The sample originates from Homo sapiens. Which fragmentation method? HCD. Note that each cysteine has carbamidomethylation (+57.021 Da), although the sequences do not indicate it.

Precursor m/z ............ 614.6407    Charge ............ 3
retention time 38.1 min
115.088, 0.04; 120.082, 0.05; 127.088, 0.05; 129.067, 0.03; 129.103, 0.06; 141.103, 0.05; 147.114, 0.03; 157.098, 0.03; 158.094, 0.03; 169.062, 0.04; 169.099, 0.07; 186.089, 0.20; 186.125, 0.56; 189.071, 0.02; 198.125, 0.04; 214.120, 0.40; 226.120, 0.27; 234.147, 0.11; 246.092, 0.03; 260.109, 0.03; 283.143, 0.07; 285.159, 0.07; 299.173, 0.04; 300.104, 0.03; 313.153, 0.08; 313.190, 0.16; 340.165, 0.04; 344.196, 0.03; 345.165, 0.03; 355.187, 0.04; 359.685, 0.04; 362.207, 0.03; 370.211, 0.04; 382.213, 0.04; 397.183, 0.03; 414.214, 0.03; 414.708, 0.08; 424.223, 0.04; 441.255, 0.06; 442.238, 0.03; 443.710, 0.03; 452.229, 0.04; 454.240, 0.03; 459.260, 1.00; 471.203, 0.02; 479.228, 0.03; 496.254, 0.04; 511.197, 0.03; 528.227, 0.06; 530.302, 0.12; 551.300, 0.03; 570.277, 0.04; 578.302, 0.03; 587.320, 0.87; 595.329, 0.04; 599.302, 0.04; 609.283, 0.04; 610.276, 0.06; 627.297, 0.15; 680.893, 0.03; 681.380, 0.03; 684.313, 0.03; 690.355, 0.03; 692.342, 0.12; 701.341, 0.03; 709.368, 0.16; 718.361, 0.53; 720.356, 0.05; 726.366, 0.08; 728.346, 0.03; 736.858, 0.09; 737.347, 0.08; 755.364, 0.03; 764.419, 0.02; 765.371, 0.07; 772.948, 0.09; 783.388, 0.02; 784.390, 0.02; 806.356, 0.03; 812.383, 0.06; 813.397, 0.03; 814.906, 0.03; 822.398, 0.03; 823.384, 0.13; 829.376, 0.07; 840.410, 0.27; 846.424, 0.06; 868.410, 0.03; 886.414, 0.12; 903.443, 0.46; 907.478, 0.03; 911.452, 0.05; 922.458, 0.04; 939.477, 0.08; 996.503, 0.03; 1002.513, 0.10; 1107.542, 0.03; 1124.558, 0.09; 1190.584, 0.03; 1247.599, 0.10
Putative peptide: NVVGPQGGMVGQMGAPQSK
ID confidence: 0.99
Calculated monoisotopic mass: 1840.8924 Da; Bonds covered: 16 of 18; Residues the ladder does not order: N1-V2, P5-Q6
Labelled peaks:
129.067 int(GA)
129.103 y1-H2O
141.103 int(AP-CO)
147.114 y1
157.098 int(VG)
158.094 int(QG-CO)
169.099 int(AP)
186.089 int(QG)
186.125 a2
189.071 int(GM)
198.125 int(PQ-CO)
214.120 b2
226.120 int(PQ)
234.147 y2
246.092 int(GGM)
260.109 int(QM)
283.143 int(GPQ)
285.159 y6-H2O++
313.153 int(PQS)
313.190 b3
340.165 int(GPQG)
344.196 y3-H2O
345.165 int(GGMV)
359.685 y7++
362.207 y3
370.211 b4
382.213 int(VGPQ)
414.708 y8-H2O++
442.238 y4-NH3
443.710 y9-NH3++
452.229 y9++
459.260 y4
471.203 int(PQGGM)
530.302 y5
570.277 int(PQGGMV)
578.302 b6-NH3
587.320 y6
595.329 b6
692.342 b8-NH3
701.341 y7-NH3
709.368 b8
718.361 y7
728.346 y15-NH3++
736.858 y15++
765.371 y16++
814.906 y17++
822.398 b9-H2O
823.384 b9-NH3
840.410 b9
846.424 y8
886.414 y9-NH3
903.443 y9
922.458 b10-NH3
939.477 b10
996.503 b11
1002.513 y10
1107.542 b12-NH3
1124.558 b12
1190.584 y12
1247.599 y13